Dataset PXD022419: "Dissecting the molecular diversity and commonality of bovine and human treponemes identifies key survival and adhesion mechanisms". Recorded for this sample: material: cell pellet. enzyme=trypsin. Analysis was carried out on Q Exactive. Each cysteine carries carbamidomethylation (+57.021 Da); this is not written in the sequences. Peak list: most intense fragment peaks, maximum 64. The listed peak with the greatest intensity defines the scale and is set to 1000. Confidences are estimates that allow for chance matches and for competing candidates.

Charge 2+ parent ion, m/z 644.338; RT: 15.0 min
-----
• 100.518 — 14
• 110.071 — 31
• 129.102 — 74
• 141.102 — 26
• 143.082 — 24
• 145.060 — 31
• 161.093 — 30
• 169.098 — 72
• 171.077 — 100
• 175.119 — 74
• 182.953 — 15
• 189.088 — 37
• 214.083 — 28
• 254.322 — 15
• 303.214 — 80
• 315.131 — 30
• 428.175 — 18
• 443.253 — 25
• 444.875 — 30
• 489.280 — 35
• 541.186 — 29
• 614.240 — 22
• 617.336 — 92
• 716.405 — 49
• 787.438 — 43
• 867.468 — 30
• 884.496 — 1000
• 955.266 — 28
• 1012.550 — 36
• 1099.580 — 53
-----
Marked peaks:
| m/z | ion |
|---|---|
| 884.496 | y8+ |
| 171.077 | b2-H2O+ |
| 617.336 | y5+ |
| 303.214 | y2+ |
| 175.119 | y1+ |
| 169.098 | int(AP) |
| 1099.580 | y11+ |
| 716.405 | y6+ |
| 787.438 | y7+ |
| 189.088 | b2+ |
| 1012.550 | y10+ |
| 489.280 | y4+ |
| 145.060 | int(SG) |
| 315.131 | b4-H2O+ |
| 867.468 | y8-NH3+ |
| 161.093 | a2+ |
| 141.102 | int(AP-CO) |
Sequence: TSSGAPAVQGEKR, high
Mods: none; Molecular formula: C52H90N18O20; Theoretical neutral mass: 1286.6579 Da; Bonds covered: 9 of 12; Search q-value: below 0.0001; From protein: Competence protein ComEA helix-hairpin-helix repeat region (HMPREF9195_00859, A0AA87NN62); Residues: 748-760; Residues whose order the peaks leave open: T1-S2, G4-A5, G10-E11